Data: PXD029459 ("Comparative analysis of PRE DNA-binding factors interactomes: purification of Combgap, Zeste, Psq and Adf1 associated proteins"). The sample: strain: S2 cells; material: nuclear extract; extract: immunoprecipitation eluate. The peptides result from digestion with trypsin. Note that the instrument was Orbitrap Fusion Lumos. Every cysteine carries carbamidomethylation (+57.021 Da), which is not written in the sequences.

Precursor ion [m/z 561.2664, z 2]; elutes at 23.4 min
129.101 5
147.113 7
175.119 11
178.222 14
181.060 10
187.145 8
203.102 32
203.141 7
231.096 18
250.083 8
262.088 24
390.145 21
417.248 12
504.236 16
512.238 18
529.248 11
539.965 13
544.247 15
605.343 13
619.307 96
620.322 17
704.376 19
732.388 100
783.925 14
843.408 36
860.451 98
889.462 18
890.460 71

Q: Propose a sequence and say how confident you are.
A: NM[Oxidation]QISDLER (99%)

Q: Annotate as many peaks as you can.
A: y1 175.119 | y3 417.248 | y5 619.307 | y6 732.388 | y7 860.451 | b2 262.088 | b3 390.145

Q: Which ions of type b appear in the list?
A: b2 and b3.

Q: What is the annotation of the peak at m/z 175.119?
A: At m/z 175.119: y1, corresponding to the last residue (R), charge 1+.

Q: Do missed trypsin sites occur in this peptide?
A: Count: 0.